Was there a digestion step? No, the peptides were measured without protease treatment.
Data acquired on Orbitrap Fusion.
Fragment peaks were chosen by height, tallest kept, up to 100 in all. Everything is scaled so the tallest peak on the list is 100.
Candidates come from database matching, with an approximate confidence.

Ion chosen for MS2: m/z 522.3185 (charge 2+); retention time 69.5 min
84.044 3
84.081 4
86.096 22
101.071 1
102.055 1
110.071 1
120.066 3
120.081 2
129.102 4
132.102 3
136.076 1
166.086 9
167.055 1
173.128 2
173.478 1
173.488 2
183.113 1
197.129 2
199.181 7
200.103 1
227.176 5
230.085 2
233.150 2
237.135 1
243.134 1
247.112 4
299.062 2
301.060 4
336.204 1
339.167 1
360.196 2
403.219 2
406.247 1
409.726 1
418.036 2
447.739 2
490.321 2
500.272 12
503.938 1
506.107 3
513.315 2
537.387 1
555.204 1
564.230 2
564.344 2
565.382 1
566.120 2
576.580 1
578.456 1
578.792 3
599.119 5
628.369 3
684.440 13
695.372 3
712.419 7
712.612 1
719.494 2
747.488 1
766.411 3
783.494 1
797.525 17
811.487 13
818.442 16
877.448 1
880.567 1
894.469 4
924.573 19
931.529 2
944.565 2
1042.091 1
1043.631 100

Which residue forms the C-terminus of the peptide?
The residue is threonine (T).

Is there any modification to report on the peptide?
Yes, the peptide bears oxidation on M2.

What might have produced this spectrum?
VM[+15.9949]LPRVVLT
Confidence in the match: 99%
Other candidates: n/a

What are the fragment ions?
120.066 y1, 233.150 y2, 684.440 y6, 797.525 y7, 944.565 y8, 247.112 b2, 360.196 b3, 712.419 b6, 811.487 b7, 406.247 b7(2+), 924.573 b8, 102.055 y1-H2O, 880.567 y8-CH4SO, 183.113 b2-CH4SO, 747.488 b7-CH4SO, 783.494 a7, 490.321 parent-CH4SO(2+), 513.315 parent-H2O(2+), 1043.631 parent, 565.382 int. PRVVL, 86.096 immonium L/I

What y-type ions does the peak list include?
y1, y2, y6, y7 and y8.

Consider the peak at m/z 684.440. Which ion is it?
The peak at m/z 684.440 is the ion y6, which here means the last 6 residues (PRVVLT), charge 1+.